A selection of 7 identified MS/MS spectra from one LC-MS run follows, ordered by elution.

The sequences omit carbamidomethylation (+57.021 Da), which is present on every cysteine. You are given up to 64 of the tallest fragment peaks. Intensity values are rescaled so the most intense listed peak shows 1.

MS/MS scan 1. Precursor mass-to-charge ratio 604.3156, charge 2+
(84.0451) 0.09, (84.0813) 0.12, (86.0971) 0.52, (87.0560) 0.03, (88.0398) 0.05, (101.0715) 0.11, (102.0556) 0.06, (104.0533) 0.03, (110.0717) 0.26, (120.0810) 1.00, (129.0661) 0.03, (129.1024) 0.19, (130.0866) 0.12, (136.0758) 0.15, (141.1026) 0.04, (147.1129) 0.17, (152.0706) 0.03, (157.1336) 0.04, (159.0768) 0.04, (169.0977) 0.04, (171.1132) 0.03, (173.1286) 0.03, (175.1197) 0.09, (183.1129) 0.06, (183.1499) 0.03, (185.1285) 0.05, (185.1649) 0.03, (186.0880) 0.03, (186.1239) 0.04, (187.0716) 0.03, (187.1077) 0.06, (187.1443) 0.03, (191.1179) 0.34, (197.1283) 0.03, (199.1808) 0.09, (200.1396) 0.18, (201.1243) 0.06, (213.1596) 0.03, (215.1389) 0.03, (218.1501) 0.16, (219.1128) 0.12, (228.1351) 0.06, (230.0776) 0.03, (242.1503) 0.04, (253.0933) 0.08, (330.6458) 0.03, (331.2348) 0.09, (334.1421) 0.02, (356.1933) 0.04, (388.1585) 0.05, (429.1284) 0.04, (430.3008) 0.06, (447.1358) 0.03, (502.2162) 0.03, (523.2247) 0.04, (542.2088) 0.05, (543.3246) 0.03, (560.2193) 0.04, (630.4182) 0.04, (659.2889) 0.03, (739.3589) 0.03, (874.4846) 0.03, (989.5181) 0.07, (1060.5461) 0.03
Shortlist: {"FADDESIVIAK": 0.99}
Calculated mass: 1206.6132 Da
Precursor neutral mass: 1206.617 Da
Interpreted peaks:
- 147.11: y1
- 218.15: y2
- 331.23: y3
- 430.30: y4
- 630.42: y6
- 874.48: y8
- 989.52: y9
- 1060.55: y10
- 219.11: b2
- 334.14: b3
- 129.10: y1-H2O
- 130.09: y1-NH3
- 200.14: y2-H2O
- 201.12: y2-NH3
- 191.12: a2
- 157.13: IA-CO internal
- 159.08: AD-CO internal
- 185.13: IA internal
- 185.16: IV-CO internal
- 187.07: AD internal
- 213.16: IV internal
- 447.14: DDES internal
- 84.05: immonium E-H2O
- 84.08: immonium K-NH3
- 86.10: immonium L/I
- 88.04: immonium D
- 102.06: immonium E
- 120.08: immonium F

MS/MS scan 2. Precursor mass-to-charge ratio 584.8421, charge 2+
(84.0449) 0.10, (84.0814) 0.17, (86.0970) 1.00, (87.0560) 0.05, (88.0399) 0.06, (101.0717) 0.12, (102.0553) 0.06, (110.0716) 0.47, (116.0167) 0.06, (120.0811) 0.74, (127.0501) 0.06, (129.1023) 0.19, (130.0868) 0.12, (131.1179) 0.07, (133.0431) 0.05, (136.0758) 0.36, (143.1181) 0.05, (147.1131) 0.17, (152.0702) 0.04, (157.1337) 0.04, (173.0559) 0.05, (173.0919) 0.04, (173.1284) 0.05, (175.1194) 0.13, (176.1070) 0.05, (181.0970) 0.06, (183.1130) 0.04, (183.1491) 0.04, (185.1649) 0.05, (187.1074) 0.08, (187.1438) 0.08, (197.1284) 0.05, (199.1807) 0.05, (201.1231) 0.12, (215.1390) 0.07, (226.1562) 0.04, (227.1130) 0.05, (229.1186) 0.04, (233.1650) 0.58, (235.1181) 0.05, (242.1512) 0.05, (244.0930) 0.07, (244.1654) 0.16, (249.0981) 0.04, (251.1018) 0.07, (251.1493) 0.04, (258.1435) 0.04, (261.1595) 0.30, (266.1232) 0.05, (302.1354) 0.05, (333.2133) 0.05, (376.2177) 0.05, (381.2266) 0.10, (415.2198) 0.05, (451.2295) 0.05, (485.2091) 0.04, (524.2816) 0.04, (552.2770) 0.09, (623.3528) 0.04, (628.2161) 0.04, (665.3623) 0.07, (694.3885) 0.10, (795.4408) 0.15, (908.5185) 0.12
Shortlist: {"LFLTAEIHPK": 0.99}
Calculated mass: 1167.6652 Da
Precursor neutral mass: 1167.670 Da
Interpreted peaks:
- 147.11: y1
- 244.17: y2
- 381.23: y3
- 623.35: y5
- 694.39: y6
- 795.44: y7
- 908.52: y8
- 261.16: b2
- 129.10: y1-H2O
- 130.09: y1-NH3
- 226.16: y2-H2O
- 233.17: a2
- 173.09: TA internal
- 187.14: LT-CO internal
- 197.13: LT-H2O internal
- 215.14: LT internal
- 235.12: HP internal
- 251.15: IH internal
- 302.14: TAE internal
- 415.22: LTAE internal
- 451.23: AEIH internal
- 84.04: immonium E-H2O
- 84.08: immonium K-NH3
- 86.10: immonium L/I
- 102.06: immonium E
- 110.07: immonium H
- 120.08: immonium F

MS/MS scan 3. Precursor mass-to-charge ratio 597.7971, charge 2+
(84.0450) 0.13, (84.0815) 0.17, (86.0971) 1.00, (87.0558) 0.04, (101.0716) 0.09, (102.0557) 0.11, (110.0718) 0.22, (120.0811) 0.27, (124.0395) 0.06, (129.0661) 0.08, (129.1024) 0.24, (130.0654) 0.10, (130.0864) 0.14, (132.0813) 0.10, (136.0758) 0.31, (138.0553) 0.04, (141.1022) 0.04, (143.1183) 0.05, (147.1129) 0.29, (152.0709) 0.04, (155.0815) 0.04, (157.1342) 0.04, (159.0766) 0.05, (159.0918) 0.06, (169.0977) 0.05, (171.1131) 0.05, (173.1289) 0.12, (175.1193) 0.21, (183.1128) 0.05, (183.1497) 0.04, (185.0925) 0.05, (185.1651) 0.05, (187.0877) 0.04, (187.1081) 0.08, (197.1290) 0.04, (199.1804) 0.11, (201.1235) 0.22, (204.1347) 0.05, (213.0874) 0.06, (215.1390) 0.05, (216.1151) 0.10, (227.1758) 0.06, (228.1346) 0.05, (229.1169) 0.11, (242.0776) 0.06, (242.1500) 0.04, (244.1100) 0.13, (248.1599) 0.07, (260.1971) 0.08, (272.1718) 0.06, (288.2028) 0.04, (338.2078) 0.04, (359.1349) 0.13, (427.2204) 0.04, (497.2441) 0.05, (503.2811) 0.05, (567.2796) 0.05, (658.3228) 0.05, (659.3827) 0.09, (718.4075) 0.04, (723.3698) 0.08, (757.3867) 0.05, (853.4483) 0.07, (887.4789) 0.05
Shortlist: {"GWDLGVATM[+15.9949]TK": 0.99}
Calculated mass: 1193.5751 Da
Precursor neutral mass: 1193.580 Da
Interpreted peaks:
- 147.11: y1
- 248.16: y2
- 567.28: y5
- 723.37: y7
- 244.11: b2
- 359.13: b3
- 129.10: y1-H2O
- 130.09: y1-NH3
- 503.28: y5-CH4SO
- 887.48: y9-CH4SO
- 216.12: a2
- 228.13: GVA internal
- 84.08: immonium K-NH3
- 86.10: immonium L/I
- 159.09: immonium W

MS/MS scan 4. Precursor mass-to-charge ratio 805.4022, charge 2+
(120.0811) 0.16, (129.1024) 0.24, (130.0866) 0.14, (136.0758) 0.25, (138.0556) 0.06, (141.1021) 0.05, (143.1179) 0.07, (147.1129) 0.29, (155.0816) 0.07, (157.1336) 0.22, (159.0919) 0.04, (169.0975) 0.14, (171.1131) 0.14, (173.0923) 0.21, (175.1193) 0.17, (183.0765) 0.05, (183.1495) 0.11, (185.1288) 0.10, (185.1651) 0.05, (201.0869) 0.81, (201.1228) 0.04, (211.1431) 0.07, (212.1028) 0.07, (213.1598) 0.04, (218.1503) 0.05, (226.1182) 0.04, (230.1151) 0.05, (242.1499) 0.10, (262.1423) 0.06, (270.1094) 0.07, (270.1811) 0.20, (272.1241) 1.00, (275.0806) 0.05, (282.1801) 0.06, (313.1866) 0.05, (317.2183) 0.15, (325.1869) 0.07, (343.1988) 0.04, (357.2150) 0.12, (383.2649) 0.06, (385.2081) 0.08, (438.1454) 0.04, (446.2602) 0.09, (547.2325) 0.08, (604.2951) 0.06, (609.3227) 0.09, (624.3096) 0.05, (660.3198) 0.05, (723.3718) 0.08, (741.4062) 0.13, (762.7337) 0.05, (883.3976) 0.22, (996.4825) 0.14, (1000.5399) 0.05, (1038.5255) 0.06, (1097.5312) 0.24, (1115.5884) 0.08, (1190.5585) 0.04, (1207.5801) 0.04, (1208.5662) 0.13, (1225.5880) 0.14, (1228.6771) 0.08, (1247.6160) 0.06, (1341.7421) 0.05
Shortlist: {"AEAIQTICNYEGIK": 0.99}
Calculated mass: 1608.7818 Da
Precursor neutral mass: 1608.790 Da
Interpreted peaks:
- 147.11: y1
- 317.22: y3
- 446.26: y4
- 609.32: y5
- 723.37: y6
- 883.40: y7
- 996.48: y8
- 1097.53: y9
- 1225.59: y10
- 201.09: b2
- 272.12: b3
- 385.21: b4
- 129.10: y1-H2O
- 130.09: y1-NH3
- 1207.58: y10-H2O
- 1208.57: y10-NH3
- 604.30: y10-H2O^2
- 183.08: b2-H2O
- 173.09: a2
- 357.22: a4
- 143.12: GI-CO internal
- 157.13: AI-CO internal
- 171.11: GI internal
- 185.13: AI internal
- 212.10: QT-H2O internal
- 230.12: QT internal
- 242.15: IQ internal
- 275.08: CN internal
- 313.19: AIQ internal
- 325.19: IQT-H2O internal
- 343.20: IQT internal
- 438.15: CNY internal
- 136.08: immonium Y

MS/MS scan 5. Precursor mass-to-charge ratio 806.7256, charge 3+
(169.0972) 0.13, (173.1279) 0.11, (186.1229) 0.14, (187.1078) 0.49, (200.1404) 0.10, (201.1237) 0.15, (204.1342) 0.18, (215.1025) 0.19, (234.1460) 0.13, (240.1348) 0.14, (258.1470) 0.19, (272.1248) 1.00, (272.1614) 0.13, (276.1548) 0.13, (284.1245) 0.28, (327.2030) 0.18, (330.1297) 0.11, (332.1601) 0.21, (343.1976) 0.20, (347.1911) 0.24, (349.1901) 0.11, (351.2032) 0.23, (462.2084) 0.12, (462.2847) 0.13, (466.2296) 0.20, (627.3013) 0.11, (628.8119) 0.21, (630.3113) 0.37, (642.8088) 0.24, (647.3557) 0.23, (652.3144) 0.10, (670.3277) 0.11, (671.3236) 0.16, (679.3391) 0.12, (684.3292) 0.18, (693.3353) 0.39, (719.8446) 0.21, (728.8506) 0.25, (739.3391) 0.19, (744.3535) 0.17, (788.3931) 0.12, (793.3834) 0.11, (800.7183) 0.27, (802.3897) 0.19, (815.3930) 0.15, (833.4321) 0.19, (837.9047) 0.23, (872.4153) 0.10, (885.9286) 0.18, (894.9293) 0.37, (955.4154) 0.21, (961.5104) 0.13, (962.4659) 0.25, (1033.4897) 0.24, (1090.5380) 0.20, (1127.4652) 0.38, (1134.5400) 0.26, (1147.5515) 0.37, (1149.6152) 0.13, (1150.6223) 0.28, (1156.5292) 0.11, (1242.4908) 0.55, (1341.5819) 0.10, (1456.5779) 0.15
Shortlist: {"TREFLWQEGHTAFANPADAEK": 0.99}
Calculated mass: 2417.1400 Da
Precursor neutral mass: 2417.155 Da
Interpreted peaks:
- 276.15: y2
- 347.19: y3
- 630.31: y6
- 744.35: y7
- 815.39: y8
- 962.47: y9
- 1033.49: y10
- 1134.54: y11
- 647.36: b5
- 833.43: b6
- 1090.54: b8
- 1147.55: b9
- 642.81: b10^2
- 693.34: b11^2
- 728.85: b12^2
- 802.39: b13^2
- 837.90: b14^2
- 894.93: b15^2
- 258.15: y2-H2O
- 627.30: y12-H2O^2
- 684.33: b11-H2O^2
- 719.84: b12-H2O^2
- 793.38: b13-H2O^2
- 885.93: b15-H2O^2
- 800.72: p-H2O^3
- 169.10: PA internal
- 284.12: PAD internal

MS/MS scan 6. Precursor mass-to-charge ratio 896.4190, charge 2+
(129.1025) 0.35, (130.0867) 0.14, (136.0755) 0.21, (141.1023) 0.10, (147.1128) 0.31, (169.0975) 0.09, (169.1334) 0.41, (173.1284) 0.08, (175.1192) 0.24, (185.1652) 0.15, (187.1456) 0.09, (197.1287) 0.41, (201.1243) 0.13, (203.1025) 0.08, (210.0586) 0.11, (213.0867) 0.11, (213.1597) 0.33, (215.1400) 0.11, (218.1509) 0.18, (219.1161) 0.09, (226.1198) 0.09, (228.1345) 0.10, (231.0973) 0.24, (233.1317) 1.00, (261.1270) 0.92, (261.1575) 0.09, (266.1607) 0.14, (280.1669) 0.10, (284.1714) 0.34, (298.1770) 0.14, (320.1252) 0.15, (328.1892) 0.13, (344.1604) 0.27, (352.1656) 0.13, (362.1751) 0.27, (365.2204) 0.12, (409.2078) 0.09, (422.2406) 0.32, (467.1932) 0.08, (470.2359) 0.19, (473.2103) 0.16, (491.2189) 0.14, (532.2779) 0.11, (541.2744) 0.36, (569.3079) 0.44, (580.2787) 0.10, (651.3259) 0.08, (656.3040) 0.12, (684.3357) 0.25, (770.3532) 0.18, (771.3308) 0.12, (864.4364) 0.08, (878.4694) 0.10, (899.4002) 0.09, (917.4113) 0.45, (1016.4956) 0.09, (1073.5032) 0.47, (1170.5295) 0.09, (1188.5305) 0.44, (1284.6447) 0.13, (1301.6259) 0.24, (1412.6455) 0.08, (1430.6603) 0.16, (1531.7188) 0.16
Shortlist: {"M[+15.9949]LTELDGVFNDAGEHK": 0.99}
Calculated mass: 1790.8145 Da
Precursor neutral mass: 1790.823 Da
Interpreted peaks:
- 147.11: y1
- 284.17: y2
- 470.24: y4
- 541.27: y5
- 656.30: y6
- 770.35: y7
- 917.41: y8
- 1016.50: y9
- 1073.50: y10
- 1188.53: y11
- 1301.63: y12
- 1430.66: y13
- 1531.72: y14
- 261.13: b2
- 362.18: b3
- 491.22: b4
- 129.10: y1-H2O
- 130.09: y1-NH3
- 266.16: y2-H2O
- 899.40: y8-H2O
- 1170.53: y11-H2O
- 1412.65: y13-H2O
- 197.13: b2-CH4SO
- 298.18: b3-CH4SO
- 344.16: b3-H2O
- 473.21: b4-H2O
- 233.13: a2
- 187.15: LT-CO internal
- 203.10: TE-CO internal
- 213.09: TE-H2O internal
- 215.14: LT internal
- 231.10: TE internal

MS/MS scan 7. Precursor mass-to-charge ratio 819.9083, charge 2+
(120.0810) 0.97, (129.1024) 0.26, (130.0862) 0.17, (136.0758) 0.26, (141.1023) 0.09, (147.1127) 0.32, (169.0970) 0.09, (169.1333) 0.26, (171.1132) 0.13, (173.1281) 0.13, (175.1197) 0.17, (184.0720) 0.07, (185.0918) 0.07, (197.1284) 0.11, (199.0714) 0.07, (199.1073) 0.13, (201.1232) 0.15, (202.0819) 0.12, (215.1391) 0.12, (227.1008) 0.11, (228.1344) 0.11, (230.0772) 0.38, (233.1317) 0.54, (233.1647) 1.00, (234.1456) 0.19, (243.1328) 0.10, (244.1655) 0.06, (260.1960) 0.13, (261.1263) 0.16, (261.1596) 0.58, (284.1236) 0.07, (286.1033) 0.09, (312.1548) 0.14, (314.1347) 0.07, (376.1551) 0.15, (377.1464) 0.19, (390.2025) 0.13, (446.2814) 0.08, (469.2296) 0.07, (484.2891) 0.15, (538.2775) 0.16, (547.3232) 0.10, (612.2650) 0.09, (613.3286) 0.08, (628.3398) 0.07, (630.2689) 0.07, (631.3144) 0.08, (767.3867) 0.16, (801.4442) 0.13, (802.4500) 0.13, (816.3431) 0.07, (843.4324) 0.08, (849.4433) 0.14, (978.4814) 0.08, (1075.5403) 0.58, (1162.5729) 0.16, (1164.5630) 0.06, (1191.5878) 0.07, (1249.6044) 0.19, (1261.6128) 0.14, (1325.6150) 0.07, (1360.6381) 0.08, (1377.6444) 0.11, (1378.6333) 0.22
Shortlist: {"FLESSPESSQTWIK": 0.99}
Calculated mass: 1637.7937 Da
Precursor neutral mass: 1637.802 Da
Interpreted peaks:
- 147.11: y1
- 260.20: y2
- 547.32: y4
- 849.44: y7
- 978.48: y8
- 1075.54: y9
- 538.28: y9^2
- 1162.57: y10
- 1249.60: y11
- 1378.63: y12
- 261.16: b2
- 390.20: b3
- 129.10: y1-H2O
- 130.09: y1-NH3
- 1360.64: y12-H2O
- 233.16: a2
- 185.09: SP internal
- 199.11: PE-CO internal
- 215.14: LE-CO internal
- 227.10: PE internal
- 243.13: LE internal
- 314.13: SPE internal
- 630.27: PESSQT internal
- 120.08: immonium F

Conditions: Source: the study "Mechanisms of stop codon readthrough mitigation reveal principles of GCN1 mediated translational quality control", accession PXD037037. Organisms in this study: Caenorhabditis elegans and Homo sapiens. Digestion: trypsin. Peptides were fragmented with HCD and the spectra were recorded on Q Exactive HF.